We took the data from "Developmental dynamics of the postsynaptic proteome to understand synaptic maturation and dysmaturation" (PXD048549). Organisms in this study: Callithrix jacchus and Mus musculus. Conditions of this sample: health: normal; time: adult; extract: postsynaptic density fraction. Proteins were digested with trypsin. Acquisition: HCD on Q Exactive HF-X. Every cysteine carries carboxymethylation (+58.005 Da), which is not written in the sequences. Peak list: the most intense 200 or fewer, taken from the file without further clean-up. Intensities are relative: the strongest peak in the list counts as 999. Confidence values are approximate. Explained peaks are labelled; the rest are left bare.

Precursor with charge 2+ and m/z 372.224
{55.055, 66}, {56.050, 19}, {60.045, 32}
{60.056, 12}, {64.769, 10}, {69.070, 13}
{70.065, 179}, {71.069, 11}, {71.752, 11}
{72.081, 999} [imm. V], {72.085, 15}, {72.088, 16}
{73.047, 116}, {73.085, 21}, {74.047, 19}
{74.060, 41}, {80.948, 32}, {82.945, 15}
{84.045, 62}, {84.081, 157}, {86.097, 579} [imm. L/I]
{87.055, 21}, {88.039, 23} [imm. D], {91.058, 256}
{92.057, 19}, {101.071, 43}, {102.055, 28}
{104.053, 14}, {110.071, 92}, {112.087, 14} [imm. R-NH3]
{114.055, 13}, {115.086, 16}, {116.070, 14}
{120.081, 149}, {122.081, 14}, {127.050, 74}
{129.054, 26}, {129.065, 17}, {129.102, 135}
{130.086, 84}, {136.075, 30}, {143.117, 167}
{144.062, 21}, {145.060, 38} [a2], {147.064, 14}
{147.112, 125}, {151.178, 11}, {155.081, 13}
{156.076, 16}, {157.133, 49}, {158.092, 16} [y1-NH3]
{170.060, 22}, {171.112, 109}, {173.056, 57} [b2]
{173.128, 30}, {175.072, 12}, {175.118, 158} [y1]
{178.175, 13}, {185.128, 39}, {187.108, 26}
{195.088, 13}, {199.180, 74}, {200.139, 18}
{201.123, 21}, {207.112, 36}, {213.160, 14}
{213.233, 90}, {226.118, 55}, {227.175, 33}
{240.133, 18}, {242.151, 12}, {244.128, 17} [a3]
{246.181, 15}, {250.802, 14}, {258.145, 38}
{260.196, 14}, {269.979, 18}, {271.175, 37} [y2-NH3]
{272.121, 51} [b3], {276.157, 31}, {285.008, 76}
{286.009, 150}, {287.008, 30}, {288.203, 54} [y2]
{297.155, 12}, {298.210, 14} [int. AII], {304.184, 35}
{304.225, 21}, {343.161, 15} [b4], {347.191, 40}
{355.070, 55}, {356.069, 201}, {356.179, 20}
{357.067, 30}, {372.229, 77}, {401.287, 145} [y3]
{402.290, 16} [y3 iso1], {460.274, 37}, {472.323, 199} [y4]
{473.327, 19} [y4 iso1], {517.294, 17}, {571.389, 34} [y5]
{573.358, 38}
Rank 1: GDVAIIR, 95%
Mods: none
Chemical formula: C32H58N10O10
Monoisotopic mass: 742.4337 Da
Intensity explained: 39%
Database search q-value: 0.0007
Neutral mass: 742.433 Da
Stretches of unproven order: G1-D2